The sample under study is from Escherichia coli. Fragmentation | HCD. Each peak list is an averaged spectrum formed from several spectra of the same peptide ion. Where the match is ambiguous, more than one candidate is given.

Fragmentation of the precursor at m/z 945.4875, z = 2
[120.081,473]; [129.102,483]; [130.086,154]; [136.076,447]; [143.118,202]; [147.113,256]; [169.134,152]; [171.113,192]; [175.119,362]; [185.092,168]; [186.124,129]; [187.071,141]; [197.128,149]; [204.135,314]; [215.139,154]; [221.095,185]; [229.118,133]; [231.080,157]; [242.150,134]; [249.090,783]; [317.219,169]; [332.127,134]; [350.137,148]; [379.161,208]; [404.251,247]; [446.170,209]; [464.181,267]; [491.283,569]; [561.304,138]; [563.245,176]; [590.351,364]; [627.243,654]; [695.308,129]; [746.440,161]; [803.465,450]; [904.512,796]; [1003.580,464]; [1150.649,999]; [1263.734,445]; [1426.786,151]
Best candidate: M[Oxidation]TTNYIFVTGGVVSSLGK
Confidence: 0.99
Formula: C84H136N20O27S | Calculated mass: 1888.9605 Da | Bonds covered: 15 of 17 | From protein: CTP synthase (pyrG, P0A7E5) | Protein's organism: Escherichia coli | Residues whose order the peaks leave open: M1-T2, G11-V12
Annotated peaks: 147.11: y1, 204.14: y2, 317.22: y3, 404.25: y4, 491.28: y5, 590.35: y6, 746.44: y8, 803.47: y9, 904.51: y10, 1003.58: y11, 1150.65: y12, 1263.73: y13, 1426.79: y14, 249.09: b2, 350.14: b3, 464.18: b4, 627.24: b5, 129.10: y1-H2O, 130.09: y1-NH3, 186.12: y2-H2O, 185.09: b2-CH4SO, 231.08: b2-H2O, 332.13: b3-H2O, 446.17: b4-H2O, 563.25: b5-CH4SO, 221.10: a2, 143.12: internal-LG-CO, 171.11: internal-LG, 379.16: internal-TNY, 120.08: immonium F, 136.08: immonium Y